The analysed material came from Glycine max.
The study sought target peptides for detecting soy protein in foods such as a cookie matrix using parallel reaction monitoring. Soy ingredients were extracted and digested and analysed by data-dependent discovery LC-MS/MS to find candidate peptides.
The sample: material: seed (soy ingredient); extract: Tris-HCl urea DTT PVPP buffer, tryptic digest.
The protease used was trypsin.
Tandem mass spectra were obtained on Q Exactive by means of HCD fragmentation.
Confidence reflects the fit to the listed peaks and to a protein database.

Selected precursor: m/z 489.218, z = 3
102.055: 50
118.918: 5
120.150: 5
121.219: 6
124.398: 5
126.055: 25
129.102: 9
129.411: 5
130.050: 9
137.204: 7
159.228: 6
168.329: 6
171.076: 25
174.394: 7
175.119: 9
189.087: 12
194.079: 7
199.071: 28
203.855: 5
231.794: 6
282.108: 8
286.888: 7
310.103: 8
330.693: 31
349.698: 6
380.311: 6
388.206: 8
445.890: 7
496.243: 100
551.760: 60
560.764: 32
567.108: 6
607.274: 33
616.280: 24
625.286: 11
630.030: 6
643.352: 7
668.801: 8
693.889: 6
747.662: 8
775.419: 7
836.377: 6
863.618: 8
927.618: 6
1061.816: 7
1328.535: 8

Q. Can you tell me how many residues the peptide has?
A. Its length is 12 residues.

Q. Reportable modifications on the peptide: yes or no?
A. No, nothing to report.

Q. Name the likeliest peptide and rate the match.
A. ESEESEDSELRR [99%]

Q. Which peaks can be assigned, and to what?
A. 102.055 is a1 | 175.119 is y1 | 189.087 is a2 | 199.071 is b2-H2O | 330.693 is y5^2 | 388.206 is y6^2 | 496.243 is y8^2 | 551.760 is y9-H2O^2 | 560.764 is y9^2 | 616.280 is y10-H2O^2 | 625.286 is y10^2 | 643.352 is y5-NH3 | 668.801 is y11^2

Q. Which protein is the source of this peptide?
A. Beta-conglycinin alpha subunit 1 (CG-3, P0DO16), residues 178 to 189; number of other genes with the same peptide: 4.

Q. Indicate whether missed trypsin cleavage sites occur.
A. 1; cleavage was missed after R11.